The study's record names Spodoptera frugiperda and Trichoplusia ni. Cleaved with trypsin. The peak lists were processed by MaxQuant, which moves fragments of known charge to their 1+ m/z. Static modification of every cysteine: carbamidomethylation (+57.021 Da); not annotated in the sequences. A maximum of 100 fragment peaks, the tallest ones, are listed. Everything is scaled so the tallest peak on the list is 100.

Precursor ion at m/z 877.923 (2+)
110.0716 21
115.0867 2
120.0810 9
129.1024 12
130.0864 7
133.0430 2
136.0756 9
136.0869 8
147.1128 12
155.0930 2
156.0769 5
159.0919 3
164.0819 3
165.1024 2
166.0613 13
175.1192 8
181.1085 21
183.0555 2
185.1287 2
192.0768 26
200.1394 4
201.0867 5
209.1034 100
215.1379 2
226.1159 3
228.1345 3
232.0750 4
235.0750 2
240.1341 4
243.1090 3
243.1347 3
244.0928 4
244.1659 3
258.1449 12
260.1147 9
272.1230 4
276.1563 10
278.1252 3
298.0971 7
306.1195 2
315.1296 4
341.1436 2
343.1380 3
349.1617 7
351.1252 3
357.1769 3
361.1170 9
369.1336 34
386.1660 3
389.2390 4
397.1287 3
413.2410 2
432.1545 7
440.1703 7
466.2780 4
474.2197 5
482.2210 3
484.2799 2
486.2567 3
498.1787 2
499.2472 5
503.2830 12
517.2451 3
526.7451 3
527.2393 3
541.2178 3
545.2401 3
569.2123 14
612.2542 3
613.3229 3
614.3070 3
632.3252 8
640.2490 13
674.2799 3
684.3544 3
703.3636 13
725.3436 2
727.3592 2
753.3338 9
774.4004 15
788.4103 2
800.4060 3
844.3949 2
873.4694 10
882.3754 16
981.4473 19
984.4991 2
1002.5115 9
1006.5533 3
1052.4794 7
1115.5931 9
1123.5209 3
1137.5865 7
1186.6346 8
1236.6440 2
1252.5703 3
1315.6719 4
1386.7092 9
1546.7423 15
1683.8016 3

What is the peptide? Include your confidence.
AHCAEALEVAAENIEK
Certainty: confident

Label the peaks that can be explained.
immonium H (110.0716); y1-H2O (129.1024); y1-NH3 (130.0864); immonium C(cam) (133.0430); y1 (147.1128); a2 (181.1085); internal AL (185.1287); internal NI-CO (200.1394); internal AE (201.0867); b2 (209.1034); internal LE-CO (215.1379); internal NI (228.1345); internal CA (232.0750); internal LE (243.1347); internal EN (244.0928); y2-H2O (258.1449); internal AEA (272.1230); y2 (276.1563); internal HC (298.0971); internal AEN (315.1296); a3 (341.1436); b3-H2O (351.1252); internal ENI (357.1769); internal CAE (361.1170); b3 (369.1336); internal AAEN (386.1660); y3 (389.2390); internal ALEV (413.2410); internal CAEA (432.1545); b4 (440.1703); b9-H2O²⁺ (482.2210); y4-NH3 (486.2567); internal HCAE (498.1787); y4 (503.2830); b10²⁺ (526.7451); a5 (541.2178); b5 (569.2123); a6 (612.2542); y5 (632.3252); b6 (640.2490); y6 (703.3636); a7 (725.3436); b7 (753.3338); y7 (774.4004); y8 (873.4694); b8 (882.3754); b9 (981.4473); y9-H2O (984.4991); y9 (1002.5115); b10 (1052.4794); y10 (1115.5931); b11 (1123.5209); y11 (1186.6346); b12 (1252.5703); y12 (1315.6719); y13 (1386.7092); y14 (1546.7423); y15 (1683.8016)